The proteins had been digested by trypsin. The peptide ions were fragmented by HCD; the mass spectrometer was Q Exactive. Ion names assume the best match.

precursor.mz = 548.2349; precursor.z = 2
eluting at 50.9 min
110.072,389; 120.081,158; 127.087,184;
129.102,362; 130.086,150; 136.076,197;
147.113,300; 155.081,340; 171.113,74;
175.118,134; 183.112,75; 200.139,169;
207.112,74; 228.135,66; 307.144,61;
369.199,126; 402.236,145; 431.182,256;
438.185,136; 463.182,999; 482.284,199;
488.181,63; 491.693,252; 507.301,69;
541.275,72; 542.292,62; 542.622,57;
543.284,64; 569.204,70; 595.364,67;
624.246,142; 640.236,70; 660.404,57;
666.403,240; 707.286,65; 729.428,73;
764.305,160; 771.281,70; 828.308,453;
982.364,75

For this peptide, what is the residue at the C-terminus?
Lysine (K).

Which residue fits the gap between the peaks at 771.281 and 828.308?
Taking the difference yields 57.027, in agreement with glycine (G), residue mass 57.021.

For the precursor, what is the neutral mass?
Evaluating 2 × (m/z − 1.00728) gives 1094.455 Da.

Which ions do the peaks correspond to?
147.113 y1 +K; 307.144 y2 +C[Carbamidomethyl]; 438.185 y3 +M; 624.246 y5 +AD; 771.281 y6 +M[Oxidation]; 828.308 y7 +G; 463.182 y8 2+ +P; 491.693 y9 2+ +G; 171.113 b2 +LG; 129.102 y1-H2O; 130.086 y1-NH3; 707.286 y6-CH4SO; 764.305 y7-CH4SO; 431.182 y8-CH4SO 2+; 127.087 int(GP-CO); 155.081 int(GP); 488.181 int(PGM[Oxidation]AD)

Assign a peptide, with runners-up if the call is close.
LGPGM[Oxidation]ADMC[Carbamidomethyl]K, 0.85; else LGPGMADM[Oxidation]C[Carbamidomethyl]K, 0.10
Positional isomers that this scan does not fully resolve.

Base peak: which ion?
The signal at m/z 463.182 corresponds to y8 2+, namely the last 8 residues (PGMADMCK), charge 2+.

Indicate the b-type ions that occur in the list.
b2.

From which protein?
Prosaposin (EGK_19750, G7N278), residues 233 to 242; number of other genes with the same peptide: 1.